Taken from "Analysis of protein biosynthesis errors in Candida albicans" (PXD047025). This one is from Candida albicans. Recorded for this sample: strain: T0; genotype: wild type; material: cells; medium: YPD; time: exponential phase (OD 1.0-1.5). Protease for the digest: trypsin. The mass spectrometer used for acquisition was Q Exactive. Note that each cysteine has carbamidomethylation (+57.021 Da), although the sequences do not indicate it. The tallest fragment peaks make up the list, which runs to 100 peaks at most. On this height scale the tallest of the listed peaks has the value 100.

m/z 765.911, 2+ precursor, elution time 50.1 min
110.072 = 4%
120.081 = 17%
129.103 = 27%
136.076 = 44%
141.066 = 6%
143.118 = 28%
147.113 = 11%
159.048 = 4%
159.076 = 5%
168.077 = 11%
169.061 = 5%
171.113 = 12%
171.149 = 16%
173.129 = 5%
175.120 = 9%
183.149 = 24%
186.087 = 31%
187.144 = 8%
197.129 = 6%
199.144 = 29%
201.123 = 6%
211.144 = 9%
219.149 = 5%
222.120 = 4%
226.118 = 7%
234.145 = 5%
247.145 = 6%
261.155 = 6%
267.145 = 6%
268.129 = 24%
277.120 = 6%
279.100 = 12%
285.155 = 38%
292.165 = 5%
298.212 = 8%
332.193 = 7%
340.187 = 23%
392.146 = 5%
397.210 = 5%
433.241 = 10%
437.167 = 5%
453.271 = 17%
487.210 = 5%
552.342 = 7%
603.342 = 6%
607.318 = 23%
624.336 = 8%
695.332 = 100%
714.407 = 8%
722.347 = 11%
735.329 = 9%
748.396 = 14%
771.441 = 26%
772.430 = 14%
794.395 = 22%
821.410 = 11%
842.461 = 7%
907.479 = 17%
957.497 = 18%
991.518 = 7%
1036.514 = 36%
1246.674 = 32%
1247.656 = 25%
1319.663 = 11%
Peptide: QGVPIEIVPNSYSK - 0.99
PTMs: none
Explained intensity: 56%
Bond coverage: 9 of 13
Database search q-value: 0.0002
Protein: Ribose-5-phosphate isomerase (RKI1, Q5AJ92)
Protein positions: 139-152
Observed mass: 1529.807 Da
Residues the ladder does not order: Q1-G2, P4-I5, P9-S11
Fragment matches: y1-H2O (129.10); immonium Y (136.08); y1 (147.11); b2-H2O (168.08); b2-NH3 (169.06); int(PI-CO) (183.15); b2 (186.09); int(VP) (197.13); int(PI) (211.14); y2 (234.15); b3-H2O (267.15); b3-NH3 (268.13); b3 (285.16); int(PIE) (340.19); y3 (397.21); int(PIEI) (453.27); int(PIEIV) (552.34); b6-NH3 (607.32); b6 (624.34); y6 (695.33); y7 (794.40); y8 (907.48); y9 (1036.51); y11 (1246.67)